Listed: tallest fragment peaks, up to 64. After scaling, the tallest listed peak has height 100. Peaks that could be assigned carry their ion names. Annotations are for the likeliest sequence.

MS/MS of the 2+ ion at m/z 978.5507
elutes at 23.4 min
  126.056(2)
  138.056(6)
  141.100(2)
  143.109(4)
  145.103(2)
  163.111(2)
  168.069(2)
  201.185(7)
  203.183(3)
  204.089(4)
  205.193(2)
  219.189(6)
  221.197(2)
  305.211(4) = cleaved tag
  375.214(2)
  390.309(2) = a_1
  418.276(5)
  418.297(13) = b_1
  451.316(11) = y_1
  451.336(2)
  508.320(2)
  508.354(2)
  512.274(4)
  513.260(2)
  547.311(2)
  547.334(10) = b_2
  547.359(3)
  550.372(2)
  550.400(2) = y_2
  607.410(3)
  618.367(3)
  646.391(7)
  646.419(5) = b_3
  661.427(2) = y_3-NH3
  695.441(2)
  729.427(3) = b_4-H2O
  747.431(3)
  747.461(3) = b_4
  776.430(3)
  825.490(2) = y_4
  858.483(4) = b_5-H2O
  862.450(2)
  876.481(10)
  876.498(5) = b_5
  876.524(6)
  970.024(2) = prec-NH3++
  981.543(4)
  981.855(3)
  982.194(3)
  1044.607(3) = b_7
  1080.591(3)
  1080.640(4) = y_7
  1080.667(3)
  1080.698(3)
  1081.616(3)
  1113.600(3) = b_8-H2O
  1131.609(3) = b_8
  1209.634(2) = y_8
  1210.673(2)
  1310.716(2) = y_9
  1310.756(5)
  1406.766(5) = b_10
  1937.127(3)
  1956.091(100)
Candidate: (+304.21)-IEVTEPASFQVK(+304.21)
Probability: 99%
Also possible: none close
Chemical formula: C75[13C]14H146N20[15N]2O26 | Calculated mass: 1955.1189 Da | Matched intensity: 27% | Bond coverage: 9 of 11 | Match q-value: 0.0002

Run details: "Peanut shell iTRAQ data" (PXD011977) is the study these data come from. The sample was obtained from Arachis hypogaea. Sample details: run type: fraction series; material: shell; extract: high-pH reversed-phase peptide fraction; itraq channels: mixed treatment conditions. Enzyme used for proteolysis: trypsin. The experiment used TripleTOF 5600 as its mass spectrometer.